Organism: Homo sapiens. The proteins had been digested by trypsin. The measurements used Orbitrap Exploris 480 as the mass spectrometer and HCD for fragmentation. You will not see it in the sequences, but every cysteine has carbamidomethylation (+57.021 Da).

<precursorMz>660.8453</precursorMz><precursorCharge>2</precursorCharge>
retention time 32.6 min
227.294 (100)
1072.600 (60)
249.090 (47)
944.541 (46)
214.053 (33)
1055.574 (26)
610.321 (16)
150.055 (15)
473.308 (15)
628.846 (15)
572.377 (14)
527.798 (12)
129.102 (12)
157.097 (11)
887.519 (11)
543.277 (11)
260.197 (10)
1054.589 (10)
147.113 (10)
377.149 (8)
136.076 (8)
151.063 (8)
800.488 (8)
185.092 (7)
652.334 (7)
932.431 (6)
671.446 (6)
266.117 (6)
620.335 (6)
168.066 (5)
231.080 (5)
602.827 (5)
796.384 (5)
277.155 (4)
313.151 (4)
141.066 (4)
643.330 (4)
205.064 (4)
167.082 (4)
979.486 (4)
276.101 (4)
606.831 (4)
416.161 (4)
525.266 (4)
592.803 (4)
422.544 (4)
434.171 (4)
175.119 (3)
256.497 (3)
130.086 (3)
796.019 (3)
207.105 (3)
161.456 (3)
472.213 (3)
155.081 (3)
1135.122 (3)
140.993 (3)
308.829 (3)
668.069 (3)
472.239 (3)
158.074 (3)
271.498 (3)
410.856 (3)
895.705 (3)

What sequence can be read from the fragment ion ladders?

Precursor neutral mass is 1319.676 Da (m/z 660.8453, charge state 2+).

Start at 19.018 (water plus a proton) and follow the y series from the C-terminus:
y1 147.113: +128.095 = K
y2 260.197: +113.084 = L/I
y4 473.308: +213.111 = a gap (could be G + R, or N + V, in either order)
y5 572.377: +99.069 = V
y6 671.446: +99.069 = V
y7 800.488: +129.042 = E
y8 887.519: +87.031 = S
y9 944.541: +57.022 = G
y10 1072.600: +128.059 = Q
Spacing between the final y ion and MH+: 248.08 = a gap (could be M(+15.99) + T, in either order)

Reading from the N-terminal end, the b series starts at a proton (1.007):
b2 249.090: +248.083 = a gap (could be M(+15.99) + T, in either order)
b3 377.149: +128.059 = Q
b4 434.171: +57.022 = G

These steps get as far as [248.083]QGSEVV[213.111]LK, leaving the gaps open. L is written for L/I.

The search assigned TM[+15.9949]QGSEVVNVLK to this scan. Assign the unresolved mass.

248.083 = TM[+15.9949] (calculated 248.083)
213.111 = NV (calculated 213.111)
The peptide's calculated mass is 1319.676 Da.

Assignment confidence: 0.99
Fragment assignments: 129.102 = y1-H2O; 130.086 = y1-NH3; 147.113 = y1; 185.092 = b2-CH4SO; 231.080 = b2-H2O; 249.090 = b2; 260.197 = y2; 276.101 = int(M[+15.9949]Q); 313.151 = b3-CH4SO; 377.149 = b3; 416.161 = b4-H2O; 434.171 = b4; 473.308 = y4; 527.798 = y10-H2O^2; 572.377 = y5; 610.321 = y11^2; 628.846 = precursor-CH4SO^2; 652.334 = precursor-NH3^2; 671.446 = y6; 800.488 = y7; 887.519 = y8; 944.541 = y9; 1054.589 = y10-H2O; 1055.574 = y10-NH3; 1072.600 = y10